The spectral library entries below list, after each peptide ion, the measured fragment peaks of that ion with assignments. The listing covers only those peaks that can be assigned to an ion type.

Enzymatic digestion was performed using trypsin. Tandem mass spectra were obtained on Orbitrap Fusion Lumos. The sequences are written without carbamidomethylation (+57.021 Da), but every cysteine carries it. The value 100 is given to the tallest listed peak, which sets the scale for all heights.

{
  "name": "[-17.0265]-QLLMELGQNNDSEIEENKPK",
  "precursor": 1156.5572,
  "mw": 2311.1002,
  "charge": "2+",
  "msms": [[104.052,15,"imm(M)"],[129.102,19,"y_1-18"],[130.086,3,"y_1-17"],[186.089,5,"GQ internal"],[226.155,10,"y_2-18"],[233.097,4,"ME-28 internal"],[244.165,40,"y_2"],[245.132,7,"LM internal"],[261.090,62,"ME internal"],[310.213,10,"a_3"],[338.207,100,"b_3"],[372.262,11,"y_3"],[374.176,15,"LME internal"],[469.247,49,"b_4"],[486.303,11,"y_4"],[598.288,28,"b_5"],[615.342,15,"y_5"],[711.375,7,"b_6"],[744.393,27,"y_6"],[857.473,12,"y_7"],[1056.522,6,"y_9-17"],[1073.547,23,"y_9"],[1188.591,12,"y_10"],[1416.652,20,"y_12"],[1527.691,7,"y_13-17"],[1584.704,9,"y_14-17"]]
}
Certainty: 0.99

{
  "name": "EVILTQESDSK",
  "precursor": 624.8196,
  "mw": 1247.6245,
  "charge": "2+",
  "msms": [[101.071,2,"imm(Q)"],[102.055,2,"a_1"],[129.102,5,"y_1-18"],[147.113,4,"y_1"],[187.144,2,"LT-28 internal"],[197.128,1,"LT-18 internal"],[199.180,13,"IL-28 internal"],[201.123,65,"a_2"],[203.067,2,"SD internal"],[211.107,15,"b_2-18"],[215.139,4,"LT internal"],[216.135,2,"y_2-18"],[227.175,5,"IL internal"],[229.118,48,"b_2"],[230.115,9,"TQ internal"],[234.144,22,"y_2"],[258.107,3,"QE internal"],[324.190,17,"b_3-18"],[328.225,2,"ILT internal"],[342.200,16,"b_3"],[349.173,5,"y_3"],[359.157,5,"TQE internal"],[397.678,2,"y_7(2+)"],[436.203,22,"y_4"],[445.220,1,"y_8-18(2+)"],[446.189,2,"TQES internal"],[455.289,2,"b_4"],[460.164,2,"QESD internal"],[472.237,2,"LTQE internal"],[538.326,3,"b_5-18"],[547.233,5,"y_5-18"],[565.246,19,"y_5"],[675.292,6,"y_6-18"],[676.279,13,"y_6-17"],[693.305,21,"y_6"],[776.336,8,"y_7-18"],[794.351,100,"y_7"],[889.420,11,"y_8-18"],[907.435,67,"y_8"],[1002.510,10,"y_9-18"],[1020.518,44,"y_9"]]
}
Certainty: 0.99

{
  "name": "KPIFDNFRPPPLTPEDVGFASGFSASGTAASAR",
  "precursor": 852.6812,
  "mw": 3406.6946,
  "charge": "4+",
  "msms": [[120.081,39,"imm(F)"],[131.080,2,"AS-28 internal"],[159.076,2,"AS internal"],[175.118,3,"y_1"],[177.103,5,"GF-28 internal"],[205.096,2,"GF internal"],[246.156,2,"y_2"],[333.188,3,"y_3"],[339.239,2,"b_3"],[342.128,10,"PED internal"],[351.680,2,"y_8-18(2+)"],[404.228,4,"y_4"],[441.198,2,"PEDV internal"],[475.260,5,"y_5"],[498.218,2,"PEDVG internal"],[576.309,4,"y_6"],[601.335,2,"b_5"],[633.329,19,"y_7"],[702.356,4,"y_8-18"],[720.363,33,"y_8"],[773.388,2,"y_9-18"],[791.401,25,"y_9"],[860.425,7,"y_10-18"],[875.460,5,"b_15(2+)"],[878.432,34,"y_10"],[1018.541,3,"b_8"],[1025.501,10,"y_11"],[1076.052,2,"b_19-17(2+)"],[1082.519,14,"y_12"],[1084.552,8,"b_19(2+)"],[1151.556,2,"y_13-18"],[1154.578,2,"b_21-18(2+)"],[1169.556,15,"y_13"],[1240.580,3,"y_14"],[1265.628,2,"b_23(2+)"],[1422.779,7,"b_12"],[1505.821,8,"b_13-18"],[1523.833,39,"b_13"],[1846.947,7,"b_16-18"],[1864.956,50,"b_16"],[1964.018,18,"b_17"],[2003.031,7,"b_18-18"],[2021.045,100,"b_18"],[2239.138,12,"b_20"],[2383.191,14,"b_22"]]
}
Certainty: 0.99

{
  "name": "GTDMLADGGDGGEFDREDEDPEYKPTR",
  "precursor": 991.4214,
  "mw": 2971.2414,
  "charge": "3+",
  "msms": [[104.052,2,"imm(M)"],[131.081,2,"a_2"],[141.065,4,"b_2-18"],[175.118,4,"y_1"],[219.079,4,"DM-28 internal"],[227.101,2,"PE internal"],[247.074,4,"DM internal"],[256.092,19,"b_3-18"],[274.103,31,"b_3"],[373.218,7,"y_3"],[405.143,4,"b_4"],[445.738,3,"y_7(2+)"],[500.208,2,"b_5-18"],[501.315,3,"y_4"],[518.261,2,"PEYK internal"],[664.379,10,"y_5"],[873.457,3,"y_7-17"],[890.471,100,"y_7"],[898.911,3,"y_14(2+)"],[1134.537,6,"y_9"],[1134.987,24,"y_20(2+)"],[1192.506,13,"y_21(2+)"],[1534.712,17,"y_12"],[2039.885,40,"y_17"],[2268.939,28,"y_20"],[2437.002,7,"y_22-18"]]
}
Certainty: 0.99